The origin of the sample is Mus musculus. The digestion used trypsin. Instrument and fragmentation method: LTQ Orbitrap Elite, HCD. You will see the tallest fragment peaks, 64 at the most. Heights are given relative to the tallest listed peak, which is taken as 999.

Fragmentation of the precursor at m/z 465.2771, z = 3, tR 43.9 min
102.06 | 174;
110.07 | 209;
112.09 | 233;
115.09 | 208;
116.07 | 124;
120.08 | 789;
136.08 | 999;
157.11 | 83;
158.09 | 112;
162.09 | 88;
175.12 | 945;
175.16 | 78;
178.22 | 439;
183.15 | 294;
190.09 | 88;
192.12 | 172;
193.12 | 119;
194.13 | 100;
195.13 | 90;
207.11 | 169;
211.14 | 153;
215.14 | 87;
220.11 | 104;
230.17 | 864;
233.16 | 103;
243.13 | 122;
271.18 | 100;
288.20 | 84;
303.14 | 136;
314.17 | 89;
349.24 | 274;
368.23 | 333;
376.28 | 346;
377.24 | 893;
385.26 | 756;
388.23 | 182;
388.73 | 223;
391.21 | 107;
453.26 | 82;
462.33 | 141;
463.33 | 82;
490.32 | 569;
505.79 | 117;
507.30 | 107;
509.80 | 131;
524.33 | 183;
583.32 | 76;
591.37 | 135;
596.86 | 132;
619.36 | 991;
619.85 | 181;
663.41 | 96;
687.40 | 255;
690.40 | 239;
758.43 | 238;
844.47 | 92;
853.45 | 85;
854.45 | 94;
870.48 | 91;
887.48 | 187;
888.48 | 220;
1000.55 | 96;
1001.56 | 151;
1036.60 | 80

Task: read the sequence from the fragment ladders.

The precursor is at m/z 465.2771, its charge is 3+, and its neutral mass is 1392.809 Da.

From a start of water plus a proton (19.018), the y ions read from the C-terminal end:
y1 175.12: +156.10 = R
y2 288.20: +113.08 = L/I
y3 385.26: +97.06 = P
From the final y ion to the full peptide (MH+): 1008.56 = residues not identified by this step

b ions in order from the N-terminus, measured from a proton (1.007):
b1 377.24: +376.23 = F with the terminal +229.16
b2 490.32: +113.08 = L/I
b3 619.36: +129.04 = E
b4 690.40: +71.04 = A
b5 853.45: +163.05 = Y

Across the two ladders, b 853.45 to the complement of y 385.26: 156.11 = R

Peptide matched to the spectrum: (tmt)-FLEAYRPIR, computed mass 1392.808 Da. The steps do not tell L from I, so the letters chosen there are not shown by the ladders.

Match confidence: 99%
Ion assignments: [(102.06, "imm(E)"), (112.09, "imm(R-17)"), (120.08, "imm(F)"), (136.08, "imm(Y)"), (157.11, "y1-18"), (158.09, "y1-17"), (175.12, "y1"), (183.15, "internal-PI-28"), (211.14, "internal-PI"), (215.14, "internal-LE-28"), (230.17, "intact tag"), (243.13, "internal-LE"), (271.18, "y4(2+)"), (288.20, "y2"), (314.17, "internal-LEA"), (349.24, "a1"), (368.23, "y3-17"), (377.24, "b1"), (385.26, "y3"), (388.23, "y6(2+)"), (391.21, "internal-AYR"), (462.33, "a2"), (490.32, "b2"), (524.33, "y4-17"), (591.37, "a3"), (619.36, "b3"), (687.40, "y5-17"), (690.40, "b4"), (758.43, "y6-17"), (853.45, "b5"), (887.48, "y7-17"), (1000.55, "y8-17")]